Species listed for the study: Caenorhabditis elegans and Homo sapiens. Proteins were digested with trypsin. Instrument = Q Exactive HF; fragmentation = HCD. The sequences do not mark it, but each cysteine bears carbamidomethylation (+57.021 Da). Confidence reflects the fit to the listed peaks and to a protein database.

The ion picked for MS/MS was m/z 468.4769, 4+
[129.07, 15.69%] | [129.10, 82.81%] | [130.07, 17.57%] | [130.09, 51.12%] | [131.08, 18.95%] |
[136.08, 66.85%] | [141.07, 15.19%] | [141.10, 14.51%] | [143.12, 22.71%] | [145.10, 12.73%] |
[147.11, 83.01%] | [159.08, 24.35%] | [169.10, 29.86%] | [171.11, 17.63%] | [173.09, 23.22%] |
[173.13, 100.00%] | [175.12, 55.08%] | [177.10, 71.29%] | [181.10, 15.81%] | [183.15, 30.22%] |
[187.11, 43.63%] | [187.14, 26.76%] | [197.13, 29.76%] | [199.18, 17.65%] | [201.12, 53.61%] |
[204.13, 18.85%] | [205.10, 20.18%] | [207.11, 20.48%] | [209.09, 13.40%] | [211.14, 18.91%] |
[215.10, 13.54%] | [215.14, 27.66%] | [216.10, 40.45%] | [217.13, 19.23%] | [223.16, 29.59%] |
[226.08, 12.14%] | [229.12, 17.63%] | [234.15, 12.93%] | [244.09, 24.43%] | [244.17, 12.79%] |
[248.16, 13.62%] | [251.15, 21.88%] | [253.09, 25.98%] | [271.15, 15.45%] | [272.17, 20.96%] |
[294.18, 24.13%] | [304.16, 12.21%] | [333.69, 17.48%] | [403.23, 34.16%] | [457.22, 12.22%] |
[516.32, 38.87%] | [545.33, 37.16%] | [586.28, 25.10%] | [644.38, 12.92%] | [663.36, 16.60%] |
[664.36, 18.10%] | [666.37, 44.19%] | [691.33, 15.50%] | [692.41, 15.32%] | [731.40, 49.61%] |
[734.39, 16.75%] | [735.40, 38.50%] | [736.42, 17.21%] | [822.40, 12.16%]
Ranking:
#1 NRWEFDVEEPHERK (90%)
Formula: C82H119N25O26
Theoretical neutral mass: 1869.8758 Da
Mass error: +1.4 ppm
Protein: NADH dehydrogenase [ubiquinone] iron-sulfur protein 4, mitochondrial (lpd-5, Q9N4L8)
Order taken from the database: N1-R2, F5-E9, P10-R13
Fragment annotation:
129.10	y1-H2O
130.09	y1-NH3
147.11	y1
229.12	b3++
271.15	b2
333.69	y5++
457.22	b3
586.28	b4
666.37	y5